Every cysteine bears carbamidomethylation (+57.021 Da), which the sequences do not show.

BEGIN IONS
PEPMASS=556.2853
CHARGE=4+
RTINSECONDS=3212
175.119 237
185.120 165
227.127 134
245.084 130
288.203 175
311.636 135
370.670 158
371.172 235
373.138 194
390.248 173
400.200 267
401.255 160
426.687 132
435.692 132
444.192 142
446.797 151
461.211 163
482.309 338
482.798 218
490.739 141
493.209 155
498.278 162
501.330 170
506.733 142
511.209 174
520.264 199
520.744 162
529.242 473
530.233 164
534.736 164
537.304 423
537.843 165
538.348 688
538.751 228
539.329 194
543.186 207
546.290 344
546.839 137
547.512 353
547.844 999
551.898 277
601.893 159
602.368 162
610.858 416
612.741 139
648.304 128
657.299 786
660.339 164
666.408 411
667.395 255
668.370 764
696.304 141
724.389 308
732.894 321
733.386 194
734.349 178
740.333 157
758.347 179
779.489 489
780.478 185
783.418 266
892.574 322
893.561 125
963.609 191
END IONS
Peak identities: 175.119 y1 | 288.203 y2 | 370.670 b7-H2O²⁺ | 373.138 DEQ internal | 390.248 y6²⁺ | 400.200 b4 | 444.192 b8²⁺ | 446.797 y7²⁺ | 482.309 y8²⁺ | 529.242 b5 | 538.348 y4 | 610.858 y10²⁺ | 657.299 b6 | 666.408 y5 | 668.370 y11²⁺ | 724.389 y12-NH3²⁺ | 732.894 y12²⁺ | 740.333 b7-H2O | 758.347 b7 | 779.489 y6 | 783.418 y13²⁺ | 892.574 y7 | 963.609 y8
Proposed peptides: {"GRGEEQTEDEQALLQHILR": 0.99}
Mods: none
Theoretical neutral mass: 2221.1087 Da
Mass error: +1.5 ppm
Explained intensity: 48%
Bonds covered: 13 of 18
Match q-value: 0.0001
Protein match: RSC6/BAF60A-like with A SWIB domain, related protein (TGME49_248120, S8G9L3)
Protein positions: 559-577
Taxon: Toxoplasma gondii
Measured neutral mass: 2221.112 Da
Order not shown by the fragments: G1-E4, E10-Q11, H16-I17

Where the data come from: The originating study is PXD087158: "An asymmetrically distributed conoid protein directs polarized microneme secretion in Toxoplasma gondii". Origin (species): Toxoplasma gondii ME49. Sample details: extract: streptavidin enrichment of biotinylated proteins, in-gel tryptic digest. Peptides were produced with trypsin as the protease.